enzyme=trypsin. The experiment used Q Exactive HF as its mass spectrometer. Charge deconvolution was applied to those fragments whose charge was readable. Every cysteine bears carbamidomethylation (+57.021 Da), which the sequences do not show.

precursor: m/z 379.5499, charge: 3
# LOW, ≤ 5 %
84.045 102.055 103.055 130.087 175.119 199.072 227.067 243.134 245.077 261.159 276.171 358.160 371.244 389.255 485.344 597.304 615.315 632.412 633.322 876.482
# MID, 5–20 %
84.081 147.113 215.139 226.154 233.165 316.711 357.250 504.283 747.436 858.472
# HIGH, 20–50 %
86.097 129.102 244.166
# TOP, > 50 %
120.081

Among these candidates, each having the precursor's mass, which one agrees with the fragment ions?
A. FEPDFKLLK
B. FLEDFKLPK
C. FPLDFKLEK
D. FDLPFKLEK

Option: B; peptide: FLEDFKLPK.

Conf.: very strong, 99%
Peak identities: 84.045 -> immonium E-H2O; 84.081 -> immonium K-NH3; 86.097 -> immonium L/I; 102.055 -> immonium E; 120.081 -> immonium F; 129.102 -> y1-H2O; 130.087 -> y1-NH3; 147.113 -> y1; 215.139 -> int LE-CO; 226.154 -> y2-H2O; 227.067 -> int ED-H2O; 233.165 -> a2; 243.134 -> int LE; 244.166 -> y2; 245.077 -> int ED; 261.159 -> b2; 276.171 -> int FK; 316.711 -> y5²⁺; 357.250 -> y3; 358.160 -> int LED; 389.255 -> int FKL; 485.344 -> y4; 504.283 -> int DFKL; 632.412 -> y5; 747.436 -> y6; 858.472 -> y7-H2O; 876.482 -> y7